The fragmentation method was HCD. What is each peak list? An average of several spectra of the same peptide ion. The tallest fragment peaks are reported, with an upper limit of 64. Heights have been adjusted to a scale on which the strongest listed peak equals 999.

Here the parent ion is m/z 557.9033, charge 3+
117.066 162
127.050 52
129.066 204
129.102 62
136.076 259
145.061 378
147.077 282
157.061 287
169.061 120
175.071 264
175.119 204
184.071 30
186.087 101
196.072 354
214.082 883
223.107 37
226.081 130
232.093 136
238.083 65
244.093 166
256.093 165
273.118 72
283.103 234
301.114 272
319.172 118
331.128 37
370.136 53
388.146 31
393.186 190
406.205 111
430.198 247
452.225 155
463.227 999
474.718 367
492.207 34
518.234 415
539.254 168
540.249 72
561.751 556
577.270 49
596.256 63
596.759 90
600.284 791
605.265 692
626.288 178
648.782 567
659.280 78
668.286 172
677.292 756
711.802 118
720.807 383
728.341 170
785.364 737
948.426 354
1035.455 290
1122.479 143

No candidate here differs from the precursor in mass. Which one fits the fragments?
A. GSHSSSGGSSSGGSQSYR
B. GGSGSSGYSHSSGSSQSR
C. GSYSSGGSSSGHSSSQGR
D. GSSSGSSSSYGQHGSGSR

GSSSGSSSSYGQHGSGSR (D). Matched b and y fragment ions: 2 for A, 1 for B, 3 for C and 17 for D.

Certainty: almost certain, 99%
What each peak is:
175.119  y1
319.172  y3
406.205  y4
463.227  y5
600.284  y6
728.341  y7
785.364  y8
393.186  y8²⁺
948.426  y9
474.718  y9²⁺
1035.455  y10
518.234  y10²⁺
561.751  y11²⁺
648.782  y13²⁺
720.807  y15²⁺
145.061  b2
232.093  b3
711.802  y15-H2O²⁺
127.050  b2-H2O
214.082  b3-H2O
301.114  b4-H2O
117.066  a2
147.077  internal SS-CO
157.061  internal SS-H2O
175.071  internal SS
186.087  internal GQ
136.076  immonium Y